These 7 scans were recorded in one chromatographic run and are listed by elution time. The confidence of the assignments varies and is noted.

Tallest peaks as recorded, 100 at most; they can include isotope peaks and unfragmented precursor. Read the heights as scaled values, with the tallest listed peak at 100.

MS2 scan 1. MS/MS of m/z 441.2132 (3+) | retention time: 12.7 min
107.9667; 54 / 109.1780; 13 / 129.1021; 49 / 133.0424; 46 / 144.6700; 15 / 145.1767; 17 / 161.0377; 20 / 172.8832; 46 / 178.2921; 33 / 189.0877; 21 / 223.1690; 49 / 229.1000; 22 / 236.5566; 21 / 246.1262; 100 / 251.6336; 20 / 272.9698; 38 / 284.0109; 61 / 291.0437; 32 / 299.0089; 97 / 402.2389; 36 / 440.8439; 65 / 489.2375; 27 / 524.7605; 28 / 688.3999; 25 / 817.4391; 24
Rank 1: C(+57.02)IAC(+57.02)ESAKPGTK
P(correct): 70%
Also possible: C(+57.02)LAC(+57.02)ESAKPGTK (confidence 20%)
Measured neutral mass: 1320.618 Da
Assigned peaks, taking the likeliest candidate: 129.1021 y1-H2O, 133.0424 a1, 246.1262 a2, 402.2389 y4, 489.2375 y9^2, 524.7605 y10^2, 688.3999 y7, 817.4391 y8

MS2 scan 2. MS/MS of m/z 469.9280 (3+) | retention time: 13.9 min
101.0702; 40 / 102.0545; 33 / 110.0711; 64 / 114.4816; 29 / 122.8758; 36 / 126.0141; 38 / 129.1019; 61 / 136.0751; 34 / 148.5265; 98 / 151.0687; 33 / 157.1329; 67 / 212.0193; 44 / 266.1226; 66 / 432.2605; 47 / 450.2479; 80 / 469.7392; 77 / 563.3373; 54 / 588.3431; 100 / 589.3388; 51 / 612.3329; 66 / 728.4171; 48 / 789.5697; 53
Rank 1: ALHQIEQGVERK
P(correct): 90%
Formula: C60H102N20O19; Measured neutral mass: 1406.762 Da
Assigned peaks: 101.0702 Imm-Q, 102.0545 Imm-E, 110.0711 Imm-H, 129.1019 y1-H2O, 157.1329 a2, 432.2605 y3, 450.2479 b4, 563.3373 b5, 588.3431 y5, 612.3329 y10^2

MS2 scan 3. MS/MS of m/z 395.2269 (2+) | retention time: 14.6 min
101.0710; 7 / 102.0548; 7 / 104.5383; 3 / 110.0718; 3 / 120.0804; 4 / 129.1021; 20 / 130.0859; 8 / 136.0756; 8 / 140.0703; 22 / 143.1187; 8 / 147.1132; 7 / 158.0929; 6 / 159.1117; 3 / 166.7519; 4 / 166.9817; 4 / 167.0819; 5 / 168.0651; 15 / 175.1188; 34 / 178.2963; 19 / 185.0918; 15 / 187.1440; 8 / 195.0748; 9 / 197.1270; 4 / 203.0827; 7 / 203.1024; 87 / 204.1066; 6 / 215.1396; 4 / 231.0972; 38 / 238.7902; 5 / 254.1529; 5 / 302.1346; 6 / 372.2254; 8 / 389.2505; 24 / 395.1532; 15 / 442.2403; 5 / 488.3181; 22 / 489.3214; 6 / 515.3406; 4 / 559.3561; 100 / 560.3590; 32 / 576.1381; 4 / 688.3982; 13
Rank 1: TEAVTIR
P(correct): 98%
Formula: C33H60N10O12; Measured neutral mass: 788.439 Da
Assigned peaks: 102.0548 Imm-E, 158.0929 y1-NH3, 175.1188 y1, 187.1440 int(TI-CO), 197.1270 int(TI-H2O), 203.1024 a2, 204.1066 a2 isotope, 215.1396 int(TI), 231.0972 b2, 302.1346 b3, 372.2254 y3-NH3, 389.2505 y3, 488.3181 y4, 489.3214 y4 isotope, 559.3561 y5, 560.3590 y5 isotope, 688.3982 y6

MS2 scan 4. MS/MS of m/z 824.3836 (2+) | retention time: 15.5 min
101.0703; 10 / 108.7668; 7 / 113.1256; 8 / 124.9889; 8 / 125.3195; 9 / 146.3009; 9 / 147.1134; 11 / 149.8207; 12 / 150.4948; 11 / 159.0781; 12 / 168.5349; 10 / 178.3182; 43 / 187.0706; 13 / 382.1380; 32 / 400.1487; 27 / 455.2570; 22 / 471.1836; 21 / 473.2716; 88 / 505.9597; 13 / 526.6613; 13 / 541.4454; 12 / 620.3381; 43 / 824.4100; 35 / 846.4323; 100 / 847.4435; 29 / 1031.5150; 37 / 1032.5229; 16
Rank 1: EGSSGAQGQPEFPTQK
P(correct): 90%
Formula: C69H106N20O27; Measured neutral mass: 1646.753 Da
Assigned peaks: 101.0703 Imm-Q, 147.1134 y1, 159.0781 a2, 187.0706 b2, 400.1487 b5-H2O, 455.2570 y4-H2O, 471.1836 b6-H2O, 473.2716 y4, 620.3381 y5, 846.4323 y7, 1031.5150 y9, 1032.5229 y9 isotope

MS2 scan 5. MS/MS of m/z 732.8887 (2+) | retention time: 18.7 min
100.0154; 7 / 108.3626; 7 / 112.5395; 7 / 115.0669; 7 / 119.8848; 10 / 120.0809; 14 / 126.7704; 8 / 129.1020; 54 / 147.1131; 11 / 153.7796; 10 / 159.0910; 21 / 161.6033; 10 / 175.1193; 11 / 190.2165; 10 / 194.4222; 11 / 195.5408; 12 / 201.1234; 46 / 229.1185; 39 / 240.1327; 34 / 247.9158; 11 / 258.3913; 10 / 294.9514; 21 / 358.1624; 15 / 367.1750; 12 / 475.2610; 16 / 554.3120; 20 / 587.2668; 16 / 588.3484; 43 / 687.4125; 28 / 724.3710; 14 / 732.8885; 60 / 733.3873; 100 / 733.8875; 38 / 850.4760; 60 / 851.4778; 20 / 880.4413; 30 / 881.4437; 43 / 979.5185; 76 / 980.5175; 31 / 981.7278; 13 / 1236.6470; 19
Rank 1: DLEKEYVLAQTR
P(correct): 99%
Formula: C64H105N17O22; Measured neutral mass: 1463.763 Da
Assigned peaks: 175.1193 y1, 201.1234 a2, 229.1185 b2, 358.1624 b3, 475.2610 y4, 554.3120 y9^2, 588.3484 y5, 687.4125 y6, 724.3710 precursor-NH3^2, 732.8885 precursor^2, 733.3873 precursor^2 isotope, 733.8875 precursor^2 2nd isotope, 850.4760 y7, 851.4778 y7 isotope, 979.5185 y8, 980.5175 y8 isotope, 1236.6470 y10

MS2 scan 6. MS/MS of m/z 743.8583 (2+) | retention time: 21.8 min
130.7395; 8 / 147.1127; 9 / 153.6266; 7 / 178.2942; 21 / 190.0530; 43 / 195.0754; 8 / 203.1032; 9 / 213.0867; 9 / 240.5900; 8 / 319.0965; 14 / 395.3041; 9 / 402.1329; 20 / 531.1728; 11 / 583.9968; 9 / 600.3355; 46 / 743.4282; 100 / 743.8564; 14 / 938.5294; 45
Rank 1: (+42.01)-M(+15.99)ETEPLQPLENK
P(correct): 90%
Formula: C63H103N15O24S; Measured neutral mass: 1485.702 Da
Assigned peaks: 147.1127 y1, 190.0530 b1, 319.0965 b2, 402.1329 b3-H2O, 531.1728 b4-H2O, 600.3355 y5, 743.8564 precursor^2, 938.5294 y8

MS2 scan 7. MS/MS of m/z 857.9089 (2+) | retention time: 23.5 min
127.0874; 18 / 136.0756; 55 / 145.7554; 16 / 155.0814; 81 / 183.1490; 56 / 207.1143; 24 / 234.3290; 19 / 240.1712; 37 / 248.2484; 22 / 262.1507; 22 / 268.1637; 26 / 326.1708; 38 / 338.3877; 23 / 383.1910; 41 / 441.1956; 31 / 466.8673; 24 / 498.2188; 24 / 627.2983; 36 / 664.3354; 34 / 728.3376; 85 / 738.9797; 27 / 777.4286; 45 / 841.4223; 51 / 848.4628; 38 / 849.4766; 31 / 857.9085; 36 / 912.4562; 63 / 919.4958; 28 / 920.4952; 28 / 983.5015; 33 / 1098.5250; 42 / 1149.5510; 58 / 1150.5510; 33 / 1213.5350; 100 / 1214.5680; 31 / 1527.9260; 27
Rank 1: YAGPIDDAAITM(+15.99)AFSR
P(correct): 99%
Formula: C75H115N19O25S; Measured neutral mass: 1713.803 Da
Assigned peaks: 136.0756 Imm-Y, 207.1143 a2, 262.1507 y2, 268.1637 int(GPI), 326.1708 int(PID), 383.1910 int(GPID), 441.1956 int(PIDD), 627.2983 y5, 728.3376 y6, 777.4286 y7-CH4SO, 841.4223 y7, 848.4628 y8-CH4SO, 857.9085 precursor^2, 912.4562 y8, 919.4958 y9-CH4SO, 920.4952 y9-CH4SO isotope, 983.5015 y9, 1098.5250 y10, 1149.5510 y11-CH4SO, 1150.5510 y11-CH4SO isotope, 1213.5350 y11

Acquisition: Material from Xenopus laevis was analysed. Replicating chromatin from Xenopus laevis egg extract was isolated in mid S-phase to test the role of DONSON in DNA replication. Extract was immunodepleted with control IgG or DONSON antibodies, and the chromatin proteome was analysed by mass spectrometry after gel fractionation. Conditions of this sample: material: egg extract replicating chromatin; fraction: band 04. The proteins had been digested by trypsin. Spectra from Orbitrap Fusion Lumos.